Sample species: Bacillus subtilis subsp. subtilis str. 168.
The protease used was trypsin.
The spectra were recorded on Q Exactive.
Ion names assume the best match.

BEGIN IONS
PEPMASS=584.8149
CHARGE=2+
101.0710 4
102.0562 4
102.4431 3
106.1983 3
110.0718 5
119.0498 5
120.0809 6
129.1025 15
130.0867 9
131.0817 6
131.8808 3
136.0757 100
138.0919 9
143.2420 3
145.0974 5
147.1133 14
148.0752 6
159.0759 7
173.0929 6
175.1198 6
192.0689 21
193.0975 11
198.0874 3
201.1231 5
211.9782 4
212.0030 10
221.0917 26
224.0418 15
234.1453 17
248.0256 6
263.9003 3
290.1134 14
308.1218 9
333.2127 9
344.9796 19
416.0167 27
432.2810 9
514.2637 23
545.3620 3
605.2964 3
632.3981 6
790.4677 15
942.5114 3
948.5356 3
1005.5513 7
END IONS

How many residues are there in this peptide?
The peptide is 12 residues long.

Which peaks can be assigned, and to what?
129.1025: y1-H2O
130.0867: y1-NH3
131.0817: internal-SA-CO
136.0757: imm(Y)
147.1133: y1
159.0759: internal-SA
193.0975: a2
201.1231: internal-SI
221.0917: b2
234.1453: y2
290.1134: b3-H2O
308.1218: b3
333.2127: y3
432.2810: y4
545.3620: y5
632.3981: y6
790.4677: y8
948.5356: y10
1005.5513: y11

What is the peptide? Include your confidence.
YGSASASIVVSK
Est. probability: 0.99

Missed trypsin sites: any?
Count: 0.

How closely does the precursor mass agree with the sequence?
Compared with the calculated m/z (584.8141), the error amounts to +1.4 ppm.

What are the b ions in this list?
b2 and b3.

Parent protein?
5-dehydro-2-deoxygluconokinase (iolC, P42414), residues 293 to 304.